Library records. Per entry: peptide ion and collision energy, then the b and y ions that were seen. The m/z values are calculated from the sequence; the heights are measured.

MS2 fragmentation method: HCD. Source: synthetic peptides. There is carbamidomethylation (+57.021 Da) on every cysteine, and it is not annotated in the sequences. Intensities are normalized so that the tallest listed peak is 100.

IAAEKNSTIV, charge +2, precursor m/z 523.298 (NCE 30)
BEGIN PEAKS
1) 118.086,70 "y1"
2) 185.128,100 "b2"
3) 231.170,31 "y2"
4) 256.166,14 "b3"
5) 385.208,19 "b4"
6) 661.388,19 "y6"
7) 790.430,18 "y7"
8) 815.426,92 "b8"
9) 861.468,79 "y8"
10) 928.510,18 "b9"
11) 932.505,42 "y9"
END PEAKS

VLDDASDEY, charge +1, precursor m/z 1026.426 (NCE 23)
BEGIN PEAKS
1) 213.160,6 "b2"
2) 311.124,4 "y2"
3) 328.187,8 "b3"
4) 426.151,5 "y3"
5) 443.214,19 "b4"
6) 513.183,13 "y4"
7) 514.251,62 "b5"
8) 584.220,15 "y5"
9) 601.283,32 "b6"
10) 699.247,11 "y6"
11) 716.310,72 "b7"
12) 814.274,17 "y7"
13) 845.352,100 "b8"
14) 927.358,4 "y8"
END PEAKS

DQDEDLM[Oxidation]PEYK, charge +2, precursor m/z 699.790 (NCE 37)
BEGIN PEAKS
1) 147.113,13 "y1"
2) 244.093,31 "b2"
3) 310.176,55 "y2"
4) 359.120,12 "b3"
5) 439.219,6 "y3"
6) 488.162,3 "b4"
7) 536.271,100 "y4"
8) 603.189,2 "b5"
9) 683.307,11 "y5"
10) 796.391,5 "y6"
11) 911.418,5 "y7"
12) 1040.460,2 "y8"
13) 1155.487,4 "y9"
END PEAKS